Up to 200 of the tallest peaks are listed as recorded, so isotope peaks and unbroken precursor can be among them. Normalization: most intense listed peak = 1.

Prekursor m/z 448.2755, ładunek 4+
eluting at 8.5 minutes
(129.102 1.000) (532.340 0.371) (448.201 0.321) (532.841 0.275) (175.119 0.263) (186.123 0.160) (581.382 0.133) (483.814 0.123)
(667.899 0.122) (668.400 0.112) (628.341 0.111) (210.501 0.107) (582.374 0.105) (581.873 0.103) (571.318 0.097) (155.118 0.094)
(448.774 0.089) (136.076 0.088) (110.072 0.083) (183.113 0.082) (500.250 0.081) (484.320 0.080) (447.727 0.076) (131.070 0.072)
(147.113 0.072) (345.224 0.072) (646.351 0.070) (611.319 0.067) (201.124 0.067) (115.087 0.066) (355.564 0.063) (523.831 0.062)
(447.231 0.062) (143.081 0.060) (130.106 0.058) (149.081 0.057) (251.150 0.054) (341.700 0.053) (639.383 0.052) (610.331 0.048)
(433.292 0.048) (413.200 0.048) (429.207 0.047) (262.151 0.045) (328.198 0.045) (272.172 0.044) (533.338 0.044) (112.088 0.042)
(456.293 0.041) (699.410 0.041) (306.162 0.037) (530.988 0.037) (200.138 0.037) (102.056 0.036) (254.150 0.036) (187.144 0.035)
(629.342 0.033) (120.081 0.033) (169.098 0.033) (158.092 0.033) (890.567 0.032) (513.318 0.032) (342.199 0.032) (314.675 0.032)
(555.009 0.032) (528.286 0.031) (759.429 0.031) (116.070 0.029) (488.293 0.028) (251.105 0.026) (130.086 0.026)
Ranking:
#1 KAPPLLEGAPFRLKPR (90%)
Modified residues: none | Elemental formula: C84H140N24O19 | Monoisotopic mass: 1789.0727 Da | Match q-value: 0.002 | Protein match: Transcription initiation factor TFIID subunit 6 (Taf6, Q62311) | Neutral mass: 1789.073 Da | Order not shown by the fragments: K1-A2, P3-K14
Assignments:
mz,ion
175.119,y1
183.113,b2-17
272.172,y2
112.088,imm. R-17
530.988,y14^3
200.138,b2
102.056,imm. E
120.081,imm. F
158.092,y1-17

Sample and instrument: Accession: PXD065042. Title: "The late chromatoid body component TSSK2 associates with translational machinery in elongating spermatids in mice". Sample: Mus musculus. Sample conditions: strain: C57BL/6; material: testis lysate; treatment: anti-TSSK2 immunoprecipitation; extract: co-immunoprecipitation on Protein G beads. Digested with trypsin. Instrument used: Q Exactive HF. Fragmentation used: HCD.